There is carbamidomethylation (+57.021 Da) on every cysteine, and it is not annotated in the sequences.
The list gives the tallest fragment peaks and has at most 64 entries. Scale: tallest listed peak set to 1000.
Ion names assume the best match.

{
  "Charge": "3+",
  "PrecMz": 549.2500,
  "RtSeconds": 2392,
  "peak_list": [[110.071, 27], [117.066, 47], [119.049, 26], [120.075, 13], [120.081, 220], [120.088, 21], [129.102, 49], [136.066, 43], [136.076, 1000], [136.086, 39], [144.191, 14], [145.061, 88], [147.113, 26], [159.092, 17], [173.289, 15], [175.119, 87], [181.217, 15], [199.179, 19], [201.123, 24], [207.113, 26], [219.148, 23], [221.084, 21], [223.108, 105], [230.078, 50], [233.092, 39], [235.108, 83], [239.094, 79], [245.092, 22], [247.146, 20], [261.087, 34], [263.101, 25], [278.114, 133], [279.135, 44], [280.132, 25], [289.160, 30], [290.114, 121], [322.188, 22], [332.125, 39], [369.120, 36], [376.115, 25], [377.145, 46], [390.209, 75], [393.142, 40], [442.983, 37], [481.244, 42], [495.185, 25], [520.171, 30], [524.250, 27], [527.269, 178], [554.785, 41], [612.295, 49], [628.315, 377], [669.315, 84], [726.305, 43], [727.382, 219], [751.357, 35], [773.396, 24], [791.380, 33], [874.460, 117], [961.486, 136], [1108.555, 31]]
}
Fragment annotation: 136.076 imm(Y) | 628.315 y5 | 120.081 imm(F) | 727.382 y6 | 527.269 y4 | 961.486 y8 | 278.114 int. YN | 290.114 b3-H2O | 874.460 y7 | 145.061 b2 | 175.119 y1 | 669.315 y11++ | 235.108 int. FS | 390.209 y3 | 230.078 int. ND | 612.295 y10++ | 117.066 a2 | 377.145 int. NDF | 481.244 y8++ | 554.785 y9++ | 393.142 int. YND | 1108.555 y9 | 520.171 b5-NH3 | 289.160 y2 | 110.071 imm(H) | 207.113 int. FS-CO | 280.132 a3 | 263.101 int. DF | 201.123 int. VT | 219.148 int. FV-CO | 247.146 int. FV
Possible sequences:
* GSYNDFSFVTHTNR with an M+1 precursor (confidence 0.90)
Elemental formula: C72H101N21O24
Calculated monoisotopic mass: 1643.7328 Da
Matched intensity: 78%
Organism: Homo sapiens
Observed mass: 1644.728 Da (M+1 peak)

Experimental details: Material from Homo sapiens was analysed. The peptides come from proteins digested with trypsin. Fragmentation used: HCD.